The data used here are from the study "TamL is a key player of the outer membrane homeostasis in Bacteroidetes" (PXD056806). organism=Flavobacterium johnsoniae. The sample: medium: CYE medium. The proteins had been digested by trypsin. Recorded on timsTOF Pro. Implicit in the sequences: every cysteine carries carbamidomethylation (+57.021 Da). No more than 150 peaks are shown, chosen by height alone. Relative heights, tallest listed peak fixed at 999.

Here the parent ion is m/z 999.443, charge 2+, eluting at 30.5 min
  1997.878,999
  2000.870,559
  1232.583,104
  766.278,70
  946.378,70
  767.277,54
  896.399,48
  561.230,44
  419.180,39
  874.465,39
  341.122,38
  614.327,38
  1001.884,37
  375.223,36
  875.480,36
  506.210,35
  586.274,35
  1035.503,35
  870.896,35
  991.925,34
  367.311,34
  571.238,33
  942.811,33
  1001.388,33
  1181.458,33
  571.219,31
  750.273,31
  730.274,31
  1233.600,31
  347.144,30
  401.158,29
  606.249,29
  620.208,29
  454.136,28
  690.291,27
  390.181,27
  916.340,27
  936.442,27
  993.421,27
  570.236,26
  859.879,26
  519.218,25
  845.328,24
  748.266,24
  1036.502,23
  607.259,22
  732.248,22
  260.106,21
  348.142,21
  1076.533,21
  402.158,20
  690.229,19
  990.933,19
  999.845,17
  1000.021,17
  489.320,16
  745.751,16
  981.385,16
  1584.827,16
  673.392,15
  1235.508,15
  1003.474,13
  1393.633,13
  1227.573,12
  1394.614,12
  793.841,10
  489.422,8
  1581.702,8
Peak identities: [(1997.878, "p"), (1232.583, "y12"), (766.278, "b7"), (946.378, "b9-H2O"), (767.277, "b7 M+1"), (874.465, "y9"), (375.223, "y3"), (1181.458, "b11"), (347.144, "b3"), (606.249, "b6"), (845.328, "b8-H2O"), (748.266, "b7-H2O"), (260.106, "b2"), (990.933, "p-NH3 2+"), (673.392, "y6")]
Possible peptides:
  MQSASTCPTCGGSGQILDK (90%)
PTMs: only the fixed ones; Explained intensity: 45%; Residues the ladder does not order: M1-Q2, A4-T6, P8-C10, G12-S13, G14-I16, L17-K19